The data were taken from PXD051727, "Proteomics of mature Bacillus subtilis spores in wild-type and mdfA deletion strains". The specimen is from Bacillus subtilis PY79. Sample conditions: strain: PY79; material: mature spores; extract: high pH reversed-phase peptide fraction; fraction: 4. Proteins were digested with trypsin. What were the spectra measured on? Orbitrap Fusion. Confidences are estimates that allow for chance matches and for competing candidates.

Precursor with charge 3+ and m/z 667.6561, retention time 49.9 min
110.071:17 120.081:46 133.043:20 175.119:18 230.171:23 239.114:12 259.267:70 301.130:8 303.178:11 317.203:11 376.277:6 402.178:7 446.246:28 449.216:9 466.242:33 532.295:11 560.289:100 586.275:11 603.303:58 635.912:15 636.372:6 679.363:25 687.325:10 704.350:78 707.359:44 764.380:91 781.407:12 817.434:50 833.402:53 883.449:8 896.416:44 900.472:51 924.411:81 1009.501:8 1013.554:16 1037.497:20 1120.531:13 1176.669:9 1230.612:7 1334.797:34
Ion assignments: 175.12: y1, 303.18: y2, 466.24: y3, 603.30: y4, 704.35: y5, 817.43: y6, 317.20: b1, 446.25: b2, 560.29: b3, 707.36: b4, 764.38: b5, 924.41: b6, 1037.50: b7, 449.22: y3-NH3, 586.28: y4-NH3, 687.33: y5-NH3, 900.47: y7-CH4SO, 1013.55: y8-CH4SO, 1230.61: y10-CH4SO, 1120.53: b8-CH4SO, 532.30: a3, 679.36: a4, 896.42: a6, 1009.50: a7, 239.11: internal TH, 301.13: internal HY, 402.18: internal THY, 110.07: Imm-H, 120.08: Imm-F, 133.04: Imm-C(cam), 230.17: intact tag
First choice: (tmt)-SENFGC(cam)LM(ox)ITHYQR
Chance of being right: 99%
Mods: a TMT 6/10/11-plex tag on the N-terminus, carbamidomethylation on C6 and oxidation on M8
Intensity explained: 82%
Bond coverage: 13 of 13
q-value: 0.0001
Residues whose order the peaks leave open: none